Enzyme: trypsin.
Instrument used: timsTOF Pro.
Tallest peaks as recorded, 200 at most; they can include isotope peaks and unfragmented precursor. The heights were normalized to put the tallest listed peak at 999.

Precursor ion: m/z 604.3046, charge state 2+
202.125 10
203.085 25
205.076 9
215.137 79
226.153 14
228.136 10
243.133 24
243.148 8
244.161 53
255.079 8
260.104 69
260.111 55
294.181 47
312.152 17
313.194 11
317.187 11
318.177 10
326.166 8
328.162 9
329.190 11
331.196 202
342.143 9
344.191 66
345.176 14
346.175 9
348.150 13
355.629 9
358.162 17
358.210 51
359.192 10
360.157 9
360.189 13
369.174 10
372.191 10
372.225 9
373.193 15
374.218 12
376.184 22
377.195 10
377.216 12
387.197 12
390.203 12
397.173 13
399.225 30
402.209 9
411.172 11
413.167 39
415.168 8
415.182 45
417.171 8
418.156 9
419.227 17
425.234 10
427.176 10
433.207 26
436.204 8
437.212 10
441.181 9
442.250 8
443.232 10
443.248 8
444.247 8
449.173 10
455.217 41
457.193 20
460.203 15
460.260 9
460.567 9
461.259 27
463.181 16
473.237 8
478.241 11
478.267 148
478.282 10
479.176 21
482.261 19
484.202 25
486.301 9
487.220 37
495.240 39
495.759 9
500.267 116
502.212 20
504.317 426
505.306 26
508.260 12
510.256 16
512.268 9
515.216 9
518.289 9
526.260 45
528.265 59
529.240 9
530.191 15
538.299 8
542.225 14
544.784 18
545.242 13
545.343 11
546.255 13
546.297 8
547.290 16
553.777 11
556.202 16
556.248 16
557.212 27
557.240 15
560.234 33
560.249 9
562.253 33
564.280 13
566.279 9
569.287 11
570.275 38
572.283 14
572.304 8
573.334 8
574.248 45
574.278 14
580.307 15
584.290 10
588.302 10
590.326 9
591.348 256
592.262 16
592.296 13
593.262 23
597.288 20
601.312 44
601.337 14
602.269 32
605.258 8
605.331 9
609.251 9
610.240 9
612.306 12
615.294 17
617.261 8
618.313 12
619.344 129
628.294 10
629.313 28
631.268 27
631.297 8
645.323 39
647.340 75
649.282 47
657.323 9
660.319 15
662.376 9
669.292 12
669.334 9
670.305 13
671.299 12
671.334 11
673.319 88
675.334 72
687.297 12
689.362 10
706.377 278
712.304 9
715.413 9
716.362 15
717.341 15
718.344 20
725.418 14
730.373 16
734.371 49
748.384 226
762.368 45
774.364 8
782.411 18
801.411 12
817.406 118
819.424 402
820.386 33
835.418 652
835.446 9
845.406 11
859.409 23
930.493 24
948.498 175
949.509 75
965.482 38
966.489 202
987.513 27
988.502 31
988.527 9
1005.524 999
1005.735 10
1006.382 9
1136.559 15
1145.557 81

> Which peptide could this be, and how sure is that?
AMGLEDLFSPK
P(correct): 99%

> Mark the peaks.
* 203.085 = b2
* 226.153 = y2-H2O
* 244.161 = y2
* 260.104 = b3
* 331.196 = y3
* 345.176 = y6-NH3 2+
* 358.162 = internal-LED
* 373.193 = b4
* 376.184 = internal-DLF
* 415.182 = internal-GLED
* 460.260 = y4-H2O
* 478.267 = y4
* 573.334 = y5-H2O
* 591.348 = y5
* 617.261 = b6
* 689.362 = y6-NH3
* 706.377 = y6
* 817.406 = y7-H2O
* 835.418 = y7
* 859.409 = b8-H2O
* 930.493 = y8-H2O
* 948.498 = y8
* 949.509 = y8 M+1
* 987.513 = y9-H2O
* 988.502 = y9-NH3
* 1005.524 = y9
* 1136.559 = y10
Probable co-eluting peptide: ELFAEDPLFK (2+, m/z 604.81): b2 243.133, y2 294.181, b3 390.203, y4 504.317, y5 619.344, y6 748.384, y7 819.424, y8 966.489